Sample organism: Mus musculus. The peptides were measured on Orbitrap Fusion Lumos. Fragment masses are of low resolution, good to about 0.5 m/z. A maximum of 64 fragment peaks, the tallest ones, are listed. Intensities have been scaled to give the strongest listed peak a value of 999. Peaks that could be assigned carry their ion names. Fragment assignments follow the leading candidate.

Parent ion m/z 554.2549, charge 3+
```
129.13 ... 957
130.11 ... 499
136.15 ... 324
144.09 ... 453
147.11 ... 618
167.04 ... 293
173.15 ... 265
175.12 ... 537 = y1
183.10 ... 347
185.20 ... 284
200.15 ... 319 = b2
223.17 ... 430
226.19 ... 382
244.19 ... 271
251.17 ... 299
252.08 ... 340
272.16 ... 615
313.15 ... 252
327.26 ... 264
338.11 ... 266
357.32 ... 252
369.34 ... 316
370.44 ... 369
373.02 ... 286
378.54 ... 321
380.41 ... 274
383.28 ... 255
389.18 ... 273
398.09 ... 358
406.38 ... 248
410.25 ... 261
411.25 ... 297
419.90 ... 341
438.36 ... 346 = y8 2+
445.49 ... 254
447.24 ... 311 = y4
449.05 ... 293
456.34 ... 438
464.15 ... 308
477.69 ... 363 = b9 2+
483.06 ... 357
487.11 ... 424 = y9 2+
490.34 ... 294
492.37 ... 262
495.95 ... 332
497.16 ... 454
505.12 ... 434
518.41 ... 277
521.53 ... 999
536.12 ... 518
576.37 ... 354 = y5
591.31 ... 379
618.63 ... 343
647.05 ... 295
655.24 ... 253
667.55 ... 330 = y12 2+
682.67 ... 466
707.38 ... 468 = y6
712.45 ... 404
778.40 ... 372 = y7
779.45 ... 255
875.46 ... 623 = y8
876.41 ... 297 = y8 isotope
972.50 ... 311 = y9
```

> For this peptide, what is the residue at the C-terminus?
Arginine [R].

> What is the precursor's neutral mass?
1659.743 Da = 3 × (m/z − 1.00728).

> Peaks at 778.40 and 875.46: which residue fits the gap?
Taking the difference yields 97.06, in agreement with proline (P), residue mass 97.05.

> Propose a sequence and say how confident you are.
1. AQKPPS[Phospho]PPAMENGTR | very high

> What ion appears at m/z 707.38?
m/z 707.38: y6, the last 6 residues (MENGTR), charge 1+.